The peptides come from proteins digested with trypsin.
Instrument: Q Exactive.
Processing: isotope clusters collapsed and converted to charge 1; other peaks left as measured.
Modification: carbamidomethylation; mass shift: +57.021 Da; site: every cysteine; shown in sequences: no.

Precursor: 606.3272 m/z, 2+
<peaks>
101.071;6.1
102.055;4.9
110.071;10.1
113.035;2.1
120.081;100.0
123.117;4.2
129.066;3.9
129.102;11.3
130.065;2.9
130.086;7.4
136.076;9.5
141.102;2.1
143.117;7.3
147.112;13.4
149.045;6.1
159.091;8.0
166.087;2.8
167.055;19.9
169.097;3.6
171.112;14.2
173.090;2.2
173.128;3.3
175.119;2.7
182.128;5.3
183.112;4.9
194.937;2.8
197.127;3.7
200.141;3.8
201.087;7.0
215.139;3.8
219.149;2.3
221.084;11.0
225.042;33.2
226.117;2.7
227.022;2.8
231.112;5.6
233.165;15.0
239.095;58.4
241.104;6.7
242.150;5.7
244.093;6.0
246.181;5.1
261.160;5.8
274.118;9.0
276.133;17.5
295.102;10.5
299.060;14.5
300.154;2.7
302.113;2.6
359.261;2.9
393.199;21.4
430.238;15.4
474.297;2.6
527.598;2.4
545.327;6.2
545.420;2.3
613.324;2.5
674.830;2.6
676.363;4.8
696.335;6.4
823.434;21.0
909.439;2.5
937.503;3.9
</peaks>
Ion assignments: 101.071: a2 | 120.081: imm(F) | 129.066: b2 | 129.102: y1-H2O | 130.086: y1-NH3 | 147.112: y1 | 246.181: y2 | 276.133: b3 | 300.154: int(ADL) | 359.261: y3 | 545.327: y5 | 676.363: y6 | 823.434: y7
Top candidate: GAFIFMADLVK (confidence 99%)
PTMs: none; Matched intensity: 34%; Backbone bonds with an ion: 8 of 10; Observed mass: 1210.640 Da; Order not shown by the fragments: G1-A2, A7-D8